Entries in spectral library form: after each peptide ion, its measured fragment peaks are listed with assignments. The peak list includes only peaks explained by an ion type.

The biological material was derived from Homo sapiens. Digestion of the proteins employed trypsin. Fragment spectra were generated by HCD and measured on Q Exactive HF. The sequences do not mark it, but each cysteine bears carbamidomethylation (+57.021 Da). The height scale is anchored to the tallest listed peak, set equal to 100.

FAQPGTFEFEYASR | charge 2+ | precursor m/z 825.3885
1) 120.082;22.46 <immonium F>
2) 136.076;4.50 <immonium Y>
3) 155.082;4.19 <int PG>
4) 175.121;6.85 <y1>
5) 191.119;8.48 <a2>
6) 219.114;8.83 <b2>
7) 347.175;5.21 <b3>
8) 496.259;6.33 <y4>
9) 652.302;8.20 <y11 2+>
10) 707.327;17.38 <y12-H2O 2+>
11) 772.368;9.44 <y6>
12) 901.403;21.77 <y7>
13) 1048.476;16.56 <y8>
14) 1206.538;16.43 <y10>
15) 1303.604;100.00 <y11>
Est. probability: 0.99